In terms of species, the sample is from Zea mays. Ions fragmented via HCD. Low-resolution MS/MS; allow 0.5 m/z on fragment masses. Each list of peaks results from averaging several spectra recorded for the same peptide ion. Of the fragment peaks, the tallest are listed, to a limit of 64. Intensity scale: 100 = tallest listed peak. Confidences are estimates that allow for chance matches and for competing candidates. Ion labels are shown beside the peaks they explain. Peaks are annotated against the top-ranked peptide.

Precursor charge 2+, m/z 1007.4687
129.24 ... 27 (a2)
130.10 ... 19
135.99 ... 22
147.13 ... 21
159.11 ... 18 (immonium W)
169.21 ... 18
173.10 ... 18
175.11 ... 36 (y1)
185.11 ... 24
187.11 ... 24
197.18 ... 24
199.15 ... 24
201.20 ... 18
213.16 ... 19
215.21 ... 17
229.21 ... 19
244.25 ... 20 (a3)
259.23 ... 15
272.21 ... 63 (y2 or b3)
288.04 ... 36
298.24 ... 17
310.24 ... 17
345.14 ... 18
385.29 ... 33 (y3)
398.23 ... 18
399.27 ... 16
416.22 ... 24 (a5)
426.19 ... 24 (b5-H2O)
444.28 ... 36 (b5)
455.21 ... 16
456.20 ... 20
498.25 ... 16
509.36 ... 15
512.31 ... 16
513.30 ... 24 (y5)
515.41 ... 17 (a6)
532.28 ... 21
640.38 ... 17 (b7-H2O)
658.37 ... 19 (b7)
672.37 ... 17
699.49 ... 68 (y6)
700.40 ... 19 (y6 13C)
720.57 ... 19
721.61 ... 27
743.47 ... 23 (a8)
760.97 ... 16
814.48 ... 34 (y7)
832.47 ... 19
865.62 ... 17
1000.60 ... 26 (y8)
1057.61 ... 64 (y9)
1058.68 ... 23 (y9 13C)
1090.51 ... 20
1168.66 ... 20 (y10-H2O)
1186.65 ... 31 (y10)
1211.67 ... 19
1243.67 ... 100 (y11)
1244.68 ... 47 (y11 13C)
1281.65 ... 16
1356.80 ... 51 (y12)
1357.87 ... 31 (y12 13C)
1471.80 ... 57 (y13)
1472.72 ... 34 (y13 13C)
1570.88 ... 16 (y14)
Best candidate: VGDGDVDLGEGWDWGAIPR, probability 0.99
Modified residues: none
Formula: C89H128N24O30
Matched intensity: 60%